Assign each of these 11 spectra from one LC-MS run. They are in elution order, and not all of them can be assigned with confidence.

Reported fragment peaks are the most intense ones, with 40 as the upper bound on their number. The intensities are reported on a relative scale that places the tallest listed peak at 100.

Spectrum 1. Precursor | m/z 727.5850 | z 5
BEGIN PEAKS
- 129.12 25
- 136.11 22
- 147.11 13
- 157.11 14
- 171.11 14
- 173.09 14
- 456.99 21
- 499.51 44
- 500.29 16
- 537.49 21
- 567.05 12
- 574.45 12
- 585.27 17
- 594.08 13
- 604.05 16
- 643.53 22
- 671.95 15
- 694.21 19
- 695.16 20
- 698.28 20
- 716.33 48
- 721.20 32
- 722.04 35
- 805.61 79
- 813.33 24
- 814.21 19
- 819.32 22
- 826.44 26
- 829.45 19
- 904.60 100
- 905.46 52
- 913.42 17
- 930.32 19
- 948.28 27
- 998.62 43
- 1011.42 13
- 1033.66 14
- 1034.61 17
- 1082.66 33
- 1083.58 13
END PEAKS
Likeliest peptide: HSATSTMLTVKQPSPATSPTPSSDRLKPPVTEGVK selected as M+1 - 90%
Peak labels: y1-H2O (129.12), y1 (147.11), b6 (585.27), b12 2+ (643.53), b7-H2O (698.28), b7 (716.33), y21 3+ (722.04), y15 2+ (805.61), b16 2+ (819.32), y8 (826.44), b8 (829.45), y17 2+ (904.60), b18 2+ (913.42), b9 (930.32), y18 2+ (948.28), y19 2+ (998.62), y21 2+ (1082.66)

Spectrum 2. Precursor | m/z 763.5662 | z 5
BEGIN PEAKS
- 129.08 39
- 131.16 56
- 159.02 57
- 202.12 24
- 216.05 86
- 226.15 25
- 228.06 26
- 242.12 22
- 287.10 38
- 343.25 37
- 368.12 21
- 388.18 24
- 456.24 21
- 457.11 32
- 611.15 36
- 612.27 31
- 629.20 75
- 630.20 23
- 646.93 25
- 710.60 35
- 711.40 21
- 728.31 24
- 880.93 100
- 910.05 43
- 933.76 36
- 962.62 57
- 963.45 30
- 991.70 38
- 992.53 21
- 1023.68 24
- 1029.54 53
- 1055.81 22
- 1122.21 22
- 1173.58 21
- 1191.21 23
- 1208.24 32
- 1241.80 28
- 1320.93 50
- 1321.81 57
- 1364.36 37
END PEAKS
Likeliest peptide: QQLSPSPGQEAGILPETEKAKAEENPGDSSSENSNGK selected as M+3 - 35%
Peak labels: y1-H2O or b2 2+ (129.08), y7 2+ (368.12), y4-NH3 (388.18), b4 (457.11), y13 2+ (646.93), b22-H2O 2+ (1122.21)

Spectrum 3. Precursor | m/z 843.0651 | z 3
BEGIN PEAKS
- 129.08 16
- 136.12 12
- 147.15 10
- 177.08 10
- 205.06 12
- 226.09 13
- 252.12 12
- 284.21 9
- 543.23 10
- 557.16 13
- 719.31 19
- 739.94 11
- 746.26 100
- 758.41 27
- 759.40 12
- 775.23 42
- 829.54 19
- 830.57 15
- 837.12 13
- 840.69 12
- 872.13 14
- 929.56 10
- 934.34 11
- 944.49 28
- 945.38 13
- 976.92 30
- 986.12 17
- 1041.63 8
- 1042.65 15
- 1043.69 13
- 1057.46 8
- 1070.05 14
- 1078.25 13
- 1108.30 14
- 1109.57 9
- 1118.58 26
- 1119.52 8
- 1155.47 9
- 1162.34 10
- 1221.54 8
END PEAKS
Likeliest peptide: GFSPGEGTSEGN[+0.9840]SVYLPKPSTSEAK - 65%
Peak labels: y1-H2O (129.08), Imm-Y (136.12), y1 (147.15), a2 (177.08), b2 (205.06), b6-H2O (557.16), y7 (719.31), y22 3+ (746.26), y23 3+ (775.23), p-H2O 3+ (837.12), b17 2+ (840.69), y9 (944.49), y9 iso1 (945.38), y19 2+ (976.92), y20 2+ (1041.63), y10 (1057.46), y21 2+ (1070.05), y22-H2O 2+ (1109.57), y22 2+ (1118.58), b23 2+ (1155.47), y23 2+ (1162.34)

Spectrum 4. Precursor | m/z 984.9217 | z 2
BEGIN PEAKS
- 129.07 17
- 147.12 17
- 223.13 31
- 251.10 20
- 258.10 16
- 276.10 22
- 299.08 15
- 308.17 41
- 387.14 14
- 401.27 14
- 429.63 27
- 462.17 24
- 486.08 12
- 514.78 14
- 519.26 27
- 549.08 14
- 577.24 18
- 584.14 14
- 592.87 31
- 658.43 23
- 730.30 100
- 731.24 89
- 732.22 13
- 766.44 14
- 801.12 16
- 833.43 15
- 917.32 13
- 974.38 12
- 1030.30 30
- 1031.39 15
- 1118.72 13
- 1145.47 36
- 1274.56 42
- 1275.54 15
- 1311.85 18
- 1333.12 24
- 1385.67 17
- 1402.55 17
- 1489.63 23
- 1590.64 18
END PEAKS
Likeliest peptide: SYGATSQENGGWPN[+0.9840]GWEK - 95%
Peak labels: y1-H2O (129.07), y1 (147.12), a2 (223.13), b2 (251.10), y2-H2O (258.10), y2 (276.10), b3 (308.17), y3 or b5-H2O (462.17), y4 (519.26), b6-H2O (549.08), y7 (917.32), y8 (974.38), y10 (1145.47), y11 (1274.56), y11 iso1 (1275.54), y12 (1402.55), y13 (1489.63), y14 (1590.64)

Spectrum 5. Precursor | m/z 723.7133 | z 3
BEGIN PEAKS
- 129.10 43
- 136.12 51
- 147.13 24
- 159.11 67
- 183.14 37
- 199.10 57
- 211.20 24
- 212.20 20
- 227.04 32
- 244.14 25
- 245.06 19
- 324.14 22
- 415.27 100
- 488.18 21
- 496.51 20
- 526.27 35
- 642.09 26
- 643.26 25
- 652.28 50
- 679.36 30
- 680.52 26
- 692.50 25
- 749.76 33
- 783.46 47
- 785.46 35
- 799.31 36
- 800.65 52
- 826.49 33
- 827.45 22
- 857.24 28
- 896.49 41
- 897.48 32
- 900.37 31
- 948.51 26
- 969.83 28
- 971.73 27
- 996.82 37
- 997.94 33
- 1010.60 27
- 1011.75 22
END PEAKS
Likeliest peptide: LLGTREILNEEDEIQPNGK selected as M+1 - 99%
Peak labels: y1-H2O (129.10), y1 (147.13), a2 (199.10), b2 (227.04), y4 (415.27), b12 2+ (692.50), y13 2+ (749.76), b7 (783.46), y7 (785.46), b8 (896.49), y8 (900.37), y17 2+ (971.73), b9 (1010.60)

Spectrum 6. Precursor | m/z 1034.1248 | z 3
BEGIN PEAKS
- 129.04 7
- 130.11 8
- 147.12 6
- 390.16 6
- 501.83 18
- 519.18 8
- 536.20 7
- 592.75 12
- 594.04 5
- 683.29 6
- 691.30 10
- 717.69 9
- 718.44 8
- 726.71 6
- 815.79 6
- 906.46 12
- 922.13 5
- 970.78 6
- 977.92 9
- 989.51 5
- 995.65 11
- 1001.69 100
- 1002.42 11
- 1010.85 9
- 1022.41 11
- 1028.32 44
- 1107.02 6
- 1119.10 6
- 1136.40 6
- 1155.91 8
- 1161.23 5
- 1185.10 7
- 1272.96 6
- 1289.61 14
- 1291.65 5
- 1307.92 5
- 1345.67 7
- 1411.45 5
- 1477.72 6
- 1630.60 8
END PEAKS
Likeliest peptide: SSASELRRDS[+79.9663]LTSPEDELGAEVGDEAGDK - 30% / SSASELRRDSLTS[+79.9663]PEDELGAEVGDEAGDK - 15% / SS[+79.9663]ASELRRDSLTSPEDELGAEVGDEAGDK - 15% / S[+79.9663]SASELRRDSLTSPEDELGAEVGDEAGDK - 15%
Too few site-determining ions to place the modification firmly.
Peak labels (best match): y1-H2O (129.04), y1-NH3 (130.11), y4 (390.16), b9 2+ (501.83), y5 (519.18), b10-H3PO4 2+ (536.20), b11-H3PO4 2+ (592.75), y7 (691.30), y16 2+ (815.79), b16 2+ (906.46), b17-H3PO4 2+ (922.13), b17 2+ (970.78), p-H3PO4 3+ (1001.69), b9 (1002.42), p-H2O 3+ (1028.32), b21-H3PO4 2+ (1107.02), y22-H3PO4 2+ (1136.40), b21 2+ (1155.91), b23-H3PO4 2+ (1185.10), y13 (1289.61), b24 2+ (1291.65), b28 2+ (1477.72), y16 (1630.60)

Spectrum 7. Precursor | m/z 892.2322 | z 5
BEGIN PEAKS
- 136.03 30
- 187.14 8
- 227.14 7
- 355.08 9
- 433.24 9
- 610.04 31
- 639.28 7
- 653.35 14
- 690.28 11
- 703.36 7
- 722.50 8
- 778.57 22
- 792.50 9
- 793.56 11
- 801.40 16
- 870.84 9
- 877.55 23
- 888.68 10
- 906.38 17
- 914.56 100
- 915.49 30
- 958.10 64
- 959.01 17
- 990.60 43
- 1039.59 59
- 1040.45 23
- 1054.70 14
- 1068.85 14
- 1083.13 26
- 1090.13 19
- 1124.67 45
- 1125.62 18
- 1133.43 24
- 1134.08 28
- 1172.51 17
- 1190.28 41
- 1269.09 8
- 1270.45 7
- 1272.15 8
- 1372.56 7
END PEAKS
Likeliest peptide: VSDTIHPNNYLIRTEPEQGTLYSPEQTSLHESEGSLGNSR selected as M+1 - 85%
Peak labels: Imm-Y (136.03), b2 (187.14), y4 (433.24), b6 (653.35), y7 (690.28), a7 (722.50), y8-H2O or y15 2+ (801.40), b15 2+ (877.55), p-H2O 5+ (888.68), y9 (906.38), y17 2+ (914.56), y18 2+ (958.10), b17 2+ (990.60), y19 2+ (1039.59), b18 2+ (1054.70), b19 2+ (1083.13), b20-H2O 2+ (1124.67), b20 2+ (1133.43), y11 (1172.51), b21 2+ (1190.28), y13 (1372.56)

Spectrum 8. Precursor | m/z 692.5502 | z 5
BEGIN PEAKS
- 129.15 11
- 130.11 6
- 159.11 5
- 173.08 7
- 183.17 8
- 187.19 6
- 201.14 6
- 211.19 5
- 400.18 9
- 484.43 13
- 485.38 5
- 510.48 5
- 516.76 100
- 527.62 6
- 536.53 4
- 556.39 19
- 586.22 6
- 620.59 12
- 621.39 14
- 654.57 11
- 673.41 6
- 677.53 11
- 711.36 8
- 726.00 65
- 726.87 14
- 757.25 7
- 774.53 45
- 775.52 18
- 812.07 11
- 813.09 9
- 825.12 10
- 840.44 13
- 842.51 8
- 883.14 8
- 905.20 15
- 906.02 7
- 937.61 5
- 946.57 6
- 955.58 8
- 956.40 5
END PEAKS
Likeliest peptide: DFHGELALHSLAESDGETPPIEGPGATRQVAVR selected as M+2 - 90%
Peak labels: y3 2+ (173.08), b3 (400.18), y11 2+ (556.39), b5 (586.22), y13 2+ (677.53), y14 2+ (726.00), y15 2+ (774.53), b15 2+ (812.07), y16 2+ (825.12), b16 2+ (840.44), b17 2+ (905.20), b18-H2O 2+ (946.57), b18 2+ (955.58)

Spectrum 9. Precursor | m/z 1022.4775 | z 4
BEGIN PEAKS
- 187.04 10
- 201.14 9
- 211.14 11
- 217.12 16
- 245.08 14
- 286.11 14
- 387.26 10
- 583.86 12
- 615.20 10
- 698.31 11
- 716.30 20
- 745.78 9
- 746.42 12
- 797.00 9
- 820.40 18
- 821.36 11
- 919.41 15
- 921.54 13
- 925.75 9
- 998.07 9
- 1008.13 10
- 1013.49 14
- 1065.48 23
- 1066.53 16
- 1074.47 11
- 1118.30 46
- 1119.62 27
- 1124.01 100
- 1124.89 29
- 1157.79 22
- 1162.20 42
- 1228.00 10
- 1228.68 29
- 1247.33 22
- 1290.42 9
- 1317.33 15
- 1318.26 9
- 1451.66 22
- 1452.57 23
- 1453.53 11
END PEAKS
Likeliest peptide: TDEGPDTPSYNRDNSISPESDVDTASTISLVTGETERK selected as M+3 - 85%
Peak labels: b2 (217.12), y2-NH3 (286.11), b6 (615.20), b7-H2O (698.31), b7 (716.30), y21 3+ (745.78), y15 2+ (797.00), y7 (820.40), y7 iso1 (821.36), y8 (919.41), b17 2+ (925.75), y28 3+ (1008.13), y21 2+ (1118.30), y10 (1119.62), y31 3+ (1124.01), y34 3+ (1228.00)

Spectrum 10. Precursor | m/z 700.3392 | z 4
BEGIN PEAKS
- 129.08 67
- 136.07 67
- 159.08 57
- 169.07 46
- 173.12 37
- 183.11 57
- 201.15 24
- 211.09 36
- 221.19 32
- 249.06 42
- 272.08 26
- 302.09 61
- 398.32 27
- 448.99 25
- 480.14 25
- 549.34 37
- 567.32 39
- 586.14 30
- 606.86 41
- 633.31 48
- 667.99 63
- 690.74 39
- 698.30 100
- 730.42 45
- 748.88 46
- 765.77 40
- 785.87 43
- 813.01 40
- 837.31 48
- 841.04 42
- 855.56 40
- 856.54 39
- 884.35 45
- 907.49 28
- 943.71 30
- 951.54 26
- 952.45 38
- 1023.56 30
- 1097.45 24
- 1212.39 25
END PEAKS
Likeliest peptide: LRPISMPVEYNWVGDYEDPNKM[+15.9949]K selected as M+1 - 98%
Peak labels: y1-H2O (129.08), Imm-Y (136.07), Imm-W (159.08), b7 2+ (398.32), b4 (480.14), b5-H2O (549.34), b5 (567.32), y10 2+ (606.86), y5 (633.31), b6 (698.30), y15 2+ (952.45), b9 (1023.56), y10 (1212.39)

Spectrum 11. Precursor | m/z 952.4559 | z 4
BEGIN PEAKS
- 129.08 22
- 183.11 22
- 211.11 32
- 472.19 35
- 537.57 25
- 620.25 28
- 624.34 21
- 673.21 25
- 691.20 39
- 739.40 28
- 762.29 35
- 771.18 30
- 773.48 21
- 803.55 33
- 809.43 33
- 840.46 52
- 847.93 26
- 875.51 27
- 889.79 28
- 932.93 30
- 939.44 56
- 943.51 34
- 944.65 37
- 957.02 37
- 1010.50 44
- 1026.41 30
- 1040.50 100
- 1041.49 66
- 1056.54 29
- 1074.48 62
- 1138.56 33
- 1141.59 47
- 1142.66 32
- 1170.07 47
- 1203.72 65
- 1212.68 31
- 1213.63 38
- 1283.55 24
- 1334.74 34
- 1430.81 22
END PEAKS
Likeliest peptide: EDQKGQEHTIDELKQDSFPISLEQAVTDAAM[+15.9949]TSK selected as M+1 - 75% / EDQKGQEHTIDELKQDSFPISLEQ[+0.9840]AVTDAAM[+15.9949]TSK - 10%
Peak labels (best match): y1-H2O (129.08), y6 (624.34), y7 (739.40), b21 3+ (809.43), y8 (840.46), b24 3+ (932.93), y9 (939.44), y10 (1010.50), y11 (1138.56), b20 2+ (1170.07), b21 2+ (1213.63), b23 2+ (1334.74)

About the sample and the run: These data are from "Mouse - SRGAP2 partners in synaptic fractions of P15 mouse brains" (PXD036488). Species sampled: Mus musculus. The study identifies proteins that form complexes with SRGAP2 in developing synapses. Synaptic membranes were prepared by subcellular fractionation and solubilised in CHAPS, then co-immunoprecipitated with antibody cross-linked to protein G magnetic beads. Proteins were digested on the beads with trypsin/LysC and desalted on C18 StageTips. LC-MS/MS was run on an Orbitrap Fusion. Sample conditions: strain: Swiss; material: brain synaptic membrane fraction; time: postnatal day 15; extract: co-immunoprecipitation, on-bead tryptic digest. Protease for the digest: trypsin. The instrument was Orbitrap Fusion, and the fragmentation method was HCD. Low-resolution MS/MS; allow 0.5 m/z on fragment masses.